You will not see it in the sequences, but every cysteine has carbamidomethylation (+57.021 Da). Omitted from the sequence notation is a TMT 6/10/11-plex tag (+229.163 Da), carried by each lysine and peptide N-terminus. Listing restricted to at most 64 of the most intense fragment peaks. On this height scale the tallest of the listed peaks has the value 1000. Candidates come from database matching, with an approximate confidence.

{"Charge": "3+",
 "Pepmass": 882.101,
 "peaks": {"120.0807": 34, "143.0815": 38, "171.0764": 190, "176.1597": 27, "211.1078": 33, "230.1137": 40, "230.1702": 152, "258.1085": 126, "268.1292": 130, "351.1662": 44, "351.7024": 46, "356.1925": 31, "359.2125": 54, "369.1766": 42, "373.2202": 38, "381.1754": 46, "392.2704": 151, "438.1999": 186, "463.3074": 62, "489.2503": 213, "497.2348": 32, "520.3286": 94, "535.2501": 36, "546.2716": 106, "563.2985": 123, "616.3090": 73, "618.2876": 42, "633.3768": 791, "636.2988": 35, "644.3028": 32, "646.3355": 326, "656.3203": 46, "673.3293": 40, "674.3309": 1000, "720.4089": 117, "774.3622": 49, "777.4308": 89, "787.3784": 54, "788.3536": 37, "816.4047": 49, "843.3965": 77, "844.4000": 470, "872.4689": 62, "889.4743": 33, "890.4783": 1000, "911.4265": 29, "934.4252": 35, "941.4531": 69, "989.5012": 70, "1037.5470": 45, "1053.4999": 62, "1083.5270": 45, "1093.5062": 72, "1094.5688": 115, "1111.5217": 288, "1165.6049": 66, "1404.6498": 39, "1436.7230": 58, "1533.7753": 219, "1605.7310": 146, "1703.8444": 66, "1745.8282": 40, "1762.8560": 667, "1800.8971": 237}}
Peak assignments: no ion series assigned
Best candidate: no reliable match

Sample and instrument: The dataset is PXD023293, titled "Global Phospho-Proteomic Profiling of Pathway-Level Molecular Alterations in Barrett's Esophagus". Taxonomy: Homo sapiens. Peptides were produced with trypsin as the protease. The instrument was Q Exactive HF-X. Fragments with a clear isotope pattern were recalculated as singly charged ions.